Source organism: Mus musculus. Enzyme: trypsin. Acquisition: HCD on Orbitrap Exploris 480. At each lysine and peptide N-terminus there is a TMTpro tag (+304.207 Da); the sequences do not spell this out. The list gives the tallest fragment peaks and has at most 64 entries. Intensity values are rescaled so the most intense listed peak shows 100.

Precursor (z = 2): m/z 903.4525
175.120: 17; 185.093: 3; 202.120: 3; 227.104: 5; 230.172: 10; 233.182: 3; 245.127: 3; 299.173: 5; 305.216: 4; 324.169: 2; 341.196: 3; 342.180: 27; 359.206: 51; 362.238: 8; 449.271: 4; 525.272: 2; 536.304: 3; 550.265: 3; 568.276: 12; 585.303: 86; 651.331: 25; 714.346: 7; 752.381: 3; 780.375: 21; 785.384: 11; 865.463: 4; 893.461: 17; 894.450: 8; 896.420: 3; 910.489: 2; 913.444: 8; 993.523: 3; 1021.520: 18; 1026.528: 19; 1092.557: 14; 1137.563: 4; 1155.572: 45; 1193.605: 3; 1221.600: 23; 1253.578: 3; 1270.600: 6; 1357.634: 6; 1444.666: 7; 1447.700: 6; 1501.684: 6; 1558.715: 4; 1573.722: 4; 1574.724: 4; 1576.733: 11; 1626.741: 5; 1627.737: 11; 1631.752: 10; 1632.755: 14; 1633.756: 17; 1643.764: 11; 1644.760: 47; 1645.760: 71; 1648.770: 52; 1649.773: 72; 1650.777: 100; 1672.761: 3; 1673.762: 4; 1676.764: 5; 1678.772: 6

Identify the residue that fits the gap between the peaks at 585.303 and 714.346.
The observed gap, 129.043, agrees with the residue mass of glutamate (E), 129.043.

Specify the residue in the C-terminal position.
It is arginine (R).

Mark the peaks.
585.303 → y5
359.206 → y3
1155.572 → y10
342.180 → y3-NH3
651.331 → b4
1221.600 → b9
780.375 → b5
1026.528 → y9
1021.520 → b7
893.461 → b6
175.120 → y1
1092.557 → b8
568.276 → y5-NH3
785.384 → y7
362.238 → b1
913.444 → y8
894.450 → prec-H2O++
714.346 → y6
1444.666 → y13
1357.634 → y12
1447.700 → b11
1270.600 → y11
227.104 → int EP
865.463 → a6
449.271 → b2
1137.563 → y10-H2O
305.216 → intact tag
752.381 → a5
1193.605 → a9
245.127 → y2-NH3
1253.578 → y11-NH3
896.420 → y8-NH3
536.304 → b3
341.196 → y3-H2O
185.093 → int PS
993.523 → a7

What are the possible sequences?
GSSDELQAEPEPSR (prob. 99%)

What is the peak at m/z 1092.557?
m/z 1092.557 is identified as b8, representing the first 8 residues (GSSDELQA), charge 1+.

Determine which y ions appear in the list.
y1, y3, y5, y6, y7, y8, y9, y10, y11, y12 and y13.

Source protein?
Discs large MAGUK scaffold protein 1 (Dlg1, D3Z3B8), residues 39 to 52.

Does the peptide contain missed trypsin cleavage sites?
None present.